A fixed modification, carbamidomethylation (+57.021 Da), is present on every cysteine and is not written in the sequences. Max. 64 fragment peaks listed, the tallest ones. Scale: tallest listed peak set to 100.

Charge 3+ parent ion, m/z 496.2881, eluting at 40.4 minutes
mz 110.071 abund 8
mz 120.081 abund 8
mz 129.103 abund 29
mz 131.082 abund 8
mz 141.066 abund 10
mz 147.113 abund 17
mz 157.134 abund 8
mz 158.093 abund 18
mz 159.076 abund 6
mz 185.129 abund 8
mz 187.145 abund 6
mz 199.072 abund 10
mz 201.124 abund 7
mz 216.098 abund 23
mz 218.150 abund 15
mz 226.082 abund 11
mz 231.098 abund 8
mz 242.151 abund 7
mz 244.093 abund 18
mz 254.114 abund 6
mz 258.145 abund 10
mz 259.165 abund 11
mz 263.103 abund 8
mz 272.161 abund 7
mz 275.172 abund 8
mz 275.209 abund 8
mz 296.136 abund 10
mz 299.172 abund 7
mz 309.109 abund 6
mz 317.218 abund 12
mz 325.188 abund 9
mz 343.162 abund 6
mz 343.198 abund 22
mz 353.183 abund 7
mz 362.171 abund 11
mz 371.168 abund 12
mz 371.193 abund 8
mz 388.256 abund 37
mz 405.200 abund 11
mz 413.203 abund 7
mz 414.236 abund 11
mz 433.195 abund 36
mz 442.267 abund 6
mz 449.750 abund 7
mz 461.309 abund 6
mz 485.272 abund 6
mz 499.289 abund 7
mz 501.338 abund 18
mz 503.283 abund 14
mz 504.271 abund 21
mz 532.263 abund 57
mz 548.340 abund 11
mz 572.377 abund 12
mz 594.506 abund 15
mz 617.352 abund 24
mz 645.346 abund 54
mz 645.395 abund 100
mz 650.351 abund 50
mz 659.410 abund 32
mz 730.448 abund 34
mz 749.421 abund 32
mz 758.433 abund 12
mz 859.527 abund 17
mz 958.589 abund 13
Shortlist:
- NALTEVTIPSSVKK, high, 99%
PTMs: none; Chemical formula: C65H115N17O22; Calculated mass: 1485.8403 Da; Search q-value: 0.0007; Protein: Leucine-rich repeat domain-containing protein (FUT82_03380, A0A0B7GWD2); Location: 148-161; Neutral mass: 1485.842 Da
Explained peaks:
y(1)-H2O: 129.10
y(1): 147.11
a(2): 158.09
y(2): 275.21
b(3): 299.17
y(4): 461.31
y(5): 548.34
y(6): 645.40
y(8): 859.53
y(9): 958.59
Probable co-eluting peptide: SAHHVLLASALAVAK, charge 3, m/z 496.63; its peaks: b(2) 159.08, y(2) 218.15, b(3) 296.14, y(3) 317.22, y(4) 388.26, b(4) 433.20, y(5) 501.34, b(5) 532.26, y(6) 572.38, b(6) 645.35, y(7) 659.41, y(8) 730.45, b(7) 758.43

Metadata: The sample: organism: Treponema phagedenis; material: cell pellet. Cleaved with trypsin. The spectra were recorded on Q Exactive.